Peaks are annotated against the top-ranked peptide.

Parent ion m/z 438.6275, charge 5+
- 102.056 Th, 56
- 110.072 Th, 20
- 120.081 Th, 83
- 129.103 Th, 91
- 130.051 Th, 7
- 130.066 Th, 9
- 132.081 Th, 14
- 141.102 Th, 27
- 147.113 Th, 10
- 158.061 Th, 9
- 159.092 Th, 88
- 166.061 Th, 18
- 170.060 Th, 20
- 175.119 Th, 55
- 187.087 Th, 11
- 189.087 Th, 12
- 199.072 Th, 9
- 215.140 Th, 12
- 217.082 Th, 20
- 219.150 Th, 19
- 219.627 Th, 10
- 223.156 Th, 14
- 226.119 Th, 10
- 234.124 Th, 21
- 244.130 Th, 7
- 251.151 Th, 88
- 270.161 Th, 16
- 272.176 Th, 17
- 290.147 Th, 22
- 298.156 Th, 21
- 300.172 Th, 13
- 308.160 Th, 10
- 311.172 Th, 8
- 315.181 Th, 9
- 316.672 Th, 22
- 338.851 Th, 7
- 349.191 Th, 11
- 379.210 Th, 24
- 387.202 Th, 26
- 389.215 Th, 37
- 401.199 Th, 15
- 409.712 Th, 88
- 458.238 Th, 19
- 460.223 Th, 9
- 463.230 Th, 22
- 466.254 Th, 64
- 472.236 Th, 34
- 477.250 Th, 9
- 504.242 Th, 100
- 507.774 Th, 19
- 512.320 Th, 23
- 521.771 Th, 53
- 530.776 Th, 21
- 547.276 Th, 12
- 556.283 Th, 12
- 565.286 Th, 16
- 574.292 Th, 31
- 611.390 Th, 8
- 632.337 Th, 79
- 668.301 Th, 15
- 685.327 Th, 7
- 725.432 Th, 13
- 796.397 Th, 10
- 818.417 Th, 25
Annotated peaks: 175.119 is y1 +R, 290.147 is y2 +D, 389.215 is y3 +V, 504.242 is y4 +D, 632.337 is y5 +K, 316.672 is y5++, 818.417 is y6 +W, 409.712 is y6++, 466.254 is y7++ +L, 311.172 is y7+++, 530.776 is y8++ +E, 574.292 is y9++ +S, 251.151 is b2 +LH, 379.210 is b3 +Q, 668.301 is b6 +SSD, 796.397 is b7 +K, 472.236 is b8++ +F, 521.771 is b9++ +V, 565.286 is b10++ +S, 308.160 is y5-NH3++, 401.199 is y6-NH3++, 463.230 is b8-H2O++, 556.283 is b10-H2O++, 223.156 is a2, 189.087 is SE-CO internal, 199.072 is SE-H2O internal, 217.082 is SE internal, 244.130 is DK internal, 272.176 is LW-CO internal, 300.172 is LW internal, 315.181 is WK internal, 102.056 is immonium E, 110.072 is immonium H, 120.081 is immonium F, 159.092 is immonium W
Best match: LHQSSDKFVSELWKDVDR - high, 99%
PTMs: none | Theoretical neutral mass: 2188.0913 Da | Error: +4.5 ppm | Protein: Myosin-9 (MYH9, P35579) | Protein positions: 600-617

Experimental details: Species of origin: Homo sapiens. How were the ions fragmented? By HCD.